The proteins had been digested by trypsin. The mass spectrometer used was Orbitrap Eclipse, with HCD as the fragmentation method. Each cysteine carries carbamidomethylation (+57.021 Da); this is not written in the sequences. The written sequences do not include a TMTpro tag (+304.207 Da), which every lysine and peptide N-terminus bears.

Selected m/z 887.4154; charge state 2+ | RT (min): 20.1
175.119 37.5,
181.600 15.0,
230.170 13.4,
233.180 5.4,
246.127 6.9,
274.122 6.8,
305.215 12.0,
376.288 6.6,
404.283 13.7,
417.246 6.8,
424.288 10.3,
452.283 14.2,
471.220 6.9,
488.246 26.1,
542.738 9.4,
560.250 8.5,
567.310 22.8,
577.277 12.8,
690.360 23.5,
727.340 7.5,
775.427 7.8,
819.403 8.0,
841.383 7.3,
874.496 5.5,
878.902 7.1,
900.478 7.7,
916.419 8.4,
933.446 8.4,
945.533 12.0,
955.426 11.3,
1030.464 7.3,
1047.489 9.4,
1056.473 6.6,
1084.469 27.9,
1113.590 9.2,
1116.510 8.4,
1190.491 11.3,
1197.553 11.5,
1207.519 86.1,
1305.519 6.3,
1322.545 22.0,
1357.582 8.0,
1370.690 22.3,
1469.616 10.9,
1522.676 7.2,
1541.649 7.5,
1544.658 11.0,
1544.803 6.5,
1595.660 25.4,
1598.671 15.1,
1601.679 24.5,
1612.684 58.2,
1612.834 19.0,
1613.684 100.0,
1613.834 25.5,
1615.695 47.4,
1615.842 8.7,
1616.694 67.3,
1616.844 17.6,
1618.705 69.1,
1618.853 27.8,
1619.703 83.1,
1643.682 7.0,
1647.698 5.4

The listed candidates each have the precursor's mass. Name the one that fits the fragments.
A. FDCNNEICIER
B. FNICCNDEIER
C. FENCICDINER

The peptide is FDCNNEICIER (A).

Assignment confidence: 0.99
Ions assigned:
ion	m/z
y1	175.119
whole tag	305.215
y3	417.246
a1	424.288
b1	452.283
internal NNEI	471.220
y4-NH3	560.250
b2	567.310
y4	577.277
y5	690.360
b3	727.340
y6	819.403
b4	841.383
p-NH3++	878.902
y7-NH3	916.419
y7	933.446
b5	955.426
y8-NH3	1030.464
y8	1047.489
a6	1056.473
b6	1084.469
y9-NH3	1190.491
b7	1197.553
y9	1207.519
y10-NH3	1305.519
y10	1322.545
b8	1357.582